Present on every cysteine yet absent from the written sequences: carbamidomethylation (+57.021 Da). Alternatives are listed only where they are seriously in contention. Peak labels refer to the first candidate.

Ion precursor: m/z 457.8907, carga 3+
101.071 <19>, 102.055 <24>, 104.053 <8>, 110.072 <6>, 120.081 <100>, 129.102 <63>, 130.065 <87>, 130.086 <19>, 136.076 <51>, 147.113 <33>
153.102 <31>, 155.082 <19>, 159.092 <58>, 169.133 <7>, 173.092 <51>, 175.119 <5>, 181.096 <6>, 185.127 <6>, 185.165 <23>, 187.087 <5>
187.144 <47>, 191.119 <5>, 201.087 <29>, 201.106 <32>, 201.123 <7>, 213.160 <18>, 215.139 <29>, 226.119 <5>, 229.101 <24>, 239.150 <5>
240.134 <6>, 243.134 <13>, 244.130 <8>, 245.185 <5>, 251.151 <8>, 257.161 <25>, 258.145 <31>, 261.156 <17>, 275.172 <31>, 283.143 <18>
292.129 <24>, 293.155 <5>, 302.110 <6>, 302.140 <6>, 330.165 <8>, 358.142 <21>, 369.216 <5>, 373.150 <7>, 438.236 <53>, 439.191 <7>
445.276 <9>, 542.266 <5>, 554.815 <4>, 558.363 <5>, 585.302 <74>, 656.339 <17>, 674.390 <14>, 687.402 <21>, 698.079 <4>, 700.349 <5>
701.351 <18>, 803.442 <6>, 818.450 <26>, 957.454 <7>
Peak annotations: 147.113 = y1 +K; 275.172 = y2 +Q; 438.236 = y3 +Y; 585.302 = y4 +F; 293.155 = y4(2+); 656.339 = y5 +A; 957.454 = y7 +DW; 201.087 = b2 +AE; 302.140 = b3 +T; 129.102 = y1-18; 130.086 = y1-17; 257.161 = y2-18; 258.145 = y2-17; 173.092 = a2; 187.144 = internal-TI-28; 215.139 = internal-TI; 292.129 = internal-YQ; 330.165 = internal-TID; 373.150 = internal-DWA; 101.071 = imm(Q); 102.055 = imm(E); 120.081 = imm(F); 136.076 = imm(Y); 159.092 = imm(W)
Putative IDs:
1) AETIDWAFYQK (confidence 0.99)
Monoisotopic mass: 1370.6507 Da | Share of listed intensity explained: 61% | Backbone bonds with an ion: 8 of 10 | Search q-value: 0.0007 | Organism: Nematostella vectensis | Measured neutral mass: 1370.650 Da | Order taken from the database: A1-E2, D5-W6

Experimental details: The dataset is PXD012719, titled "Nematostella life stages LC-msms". The sample was sourced from Nematostella vectensis. Proteins were cut into peptides with trypsin. The spectra were recorded on Q Exactive. Peaks come from MaxQuant's processed lists, in which most multiply charged fragments are given as 1+.